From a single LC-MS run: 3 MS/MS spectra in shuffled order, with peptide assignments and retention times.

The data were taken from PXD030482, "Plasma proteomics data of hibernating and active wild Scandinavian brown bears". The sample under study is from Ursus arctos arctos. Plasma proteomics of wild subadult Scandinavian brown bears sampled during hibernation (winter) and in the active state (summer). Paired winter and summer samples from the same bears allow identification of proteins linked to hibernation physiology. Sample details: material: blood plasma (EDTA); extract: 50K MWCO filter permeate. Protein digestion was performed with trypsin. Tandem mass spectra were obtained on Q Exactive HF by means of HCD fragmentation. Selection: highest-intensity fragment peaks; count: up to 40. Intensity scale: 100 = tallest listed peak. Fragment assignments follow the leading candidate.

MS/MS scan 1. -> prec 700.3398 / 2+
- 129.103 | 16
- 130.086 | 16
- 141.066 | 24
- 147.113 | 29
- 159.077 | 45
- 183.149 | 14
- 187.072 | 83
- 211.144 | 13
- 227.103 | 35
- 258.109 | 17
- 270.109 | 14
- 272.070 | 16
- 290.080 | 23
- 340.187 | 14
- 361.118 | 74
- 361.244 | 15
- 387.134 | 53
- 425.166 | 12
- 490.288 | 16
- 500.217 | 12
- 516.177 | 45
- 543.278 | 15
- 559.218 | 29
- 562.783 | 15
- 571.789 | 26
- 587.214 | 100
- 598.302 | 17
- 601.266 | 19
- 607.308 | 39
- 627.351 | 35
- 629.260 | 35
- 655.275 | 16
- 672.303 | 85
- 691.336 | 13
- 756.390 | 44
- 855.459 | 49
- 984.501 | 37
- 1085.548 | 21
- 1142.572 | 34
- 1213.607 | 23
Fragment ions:
- y1 +K, 147.113
- y3 +TL, 361.244
- y4 +E, 490.288
- y5 +H, 627.351
- y6 +E, 756.390
- y7 +V, 855.459
- y8 +E, 984.501
- y9 +T, 1085.548
- y9++, 543.278
- y10 +G, 1142.572
- y10++, 571.789
- y11 +A, 1213.607
- y11++, 607.308
- b2 +GE, 187.072
- b3 +A, 258.109
- y1-H2O, 129.103
- y1-NH3, 130.086
- y10-H2O++, 562.783
- y11-H2O++, 598.302
- a2, 159.077
- p-H2O++, 691.336
Best candidate: GEAGTEVEHETLK, 0.99
Eluted at 18.8 min

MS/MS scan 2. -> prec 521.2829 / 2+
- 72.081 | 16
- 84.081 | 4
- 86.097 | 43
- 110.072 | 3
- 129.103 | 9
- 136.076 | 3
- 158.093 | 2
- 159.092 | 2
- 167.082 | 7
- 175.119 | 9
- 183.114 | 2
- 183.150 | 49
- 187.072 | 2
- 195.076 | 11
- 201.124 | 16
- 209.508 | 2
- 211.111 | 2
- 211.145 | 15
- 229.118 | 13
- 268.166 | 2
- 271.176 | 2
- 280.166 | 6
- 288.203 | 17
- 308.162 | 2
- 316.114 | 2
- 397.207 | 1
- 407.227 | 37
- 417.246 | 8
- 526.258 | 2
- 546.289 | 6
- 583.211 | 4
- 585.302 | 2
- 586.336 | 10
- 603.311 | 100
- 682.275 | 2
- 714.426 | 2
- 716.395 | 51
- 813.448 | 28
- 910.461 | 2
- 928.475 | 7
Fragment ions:
- y1 +R, 175.119
- y2 +L, 288.203
- y3 +E, 417.246
- y4 +E, 546.289
- y5 +G, 603.311
- y6 +L, 716.395
- y7 +P, 813.448
- y7++, 407.227
- y8 +S[+27.9949], 928.475
- b2 +LS[+27.9949], 229.118
- y1-NH3, 158.093
- y2-NH3, 271.176
- y5-H2O, 585.302
- y8-H2O, 910.461
- b3-H2O, 308.162
- a2, 201.124
- int PL-CO, 183.150
- int GE, 187.072
- int PL, 211.145
- int PLG, 268.166
- int GEE, 316.114
- int PLGE, 397.207
- immonium L/I, 86.097
Best candidate: LS[+27.9949]PLGEELR, 0.90
Eluted at 27.2 min

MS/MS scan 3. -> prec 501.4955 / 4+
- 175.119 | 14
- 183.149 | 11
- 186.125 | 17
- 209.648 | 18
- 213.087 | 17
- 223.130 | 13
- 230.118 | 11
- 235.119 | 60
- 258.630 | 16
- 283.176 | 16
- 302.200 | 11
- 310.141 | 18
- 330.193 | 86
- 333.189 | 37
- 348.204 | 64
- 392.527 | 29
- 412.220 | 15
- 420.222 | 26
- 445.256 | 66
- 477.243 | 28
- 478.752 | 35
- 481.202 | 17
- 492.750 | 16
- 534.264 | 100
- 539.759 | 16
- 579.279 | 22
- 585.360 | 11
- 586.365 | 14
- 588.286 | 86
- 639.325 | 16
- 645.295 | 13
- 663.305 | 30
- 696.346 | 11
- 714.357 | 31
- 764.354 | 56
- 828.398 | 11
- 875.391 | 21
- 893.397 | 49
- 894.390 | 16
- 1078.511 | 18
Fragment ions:
- y1 +R, 175.119
- y3 +GT, 333.189
- y4 +S, 420.222
- y5 +G, 477.243
- y6 +G, 534.264
- y7 +E, 663.305
- y8 +T, 764.354
- y9 +E, 893.397
- y11 +GK, 1078.511
- y11++, 539.759
- y12++ +P, 588.286
- y12+++, 392.527
- b2 +HP, 235.119
- b3 +L, 348.204
- b4 +P, 445.256
- b4++, 223.130
- b7 +PDG, 714.357
- b8 +N, 828.398
- y5-H2O++, 230.118
- y6-H2O++, 258.630
- y7-H2O, 645.295
- y9-H2O, 875.391
- y12-H2O++, 579.279
- b3-H2O, 330.193
- b6-H2O, 639.325
- b7-H2O, 696.346
- int GK, 186.125
- int PD, 213.087
- int PGK, 283.176
- int PPD, 310.141
- int PGKE, 412.220
- int PPDGN, 481.202
Best candidate: HPLPPDGNPGKETEGGSGTR, 0.99
Eluted at 17.9 min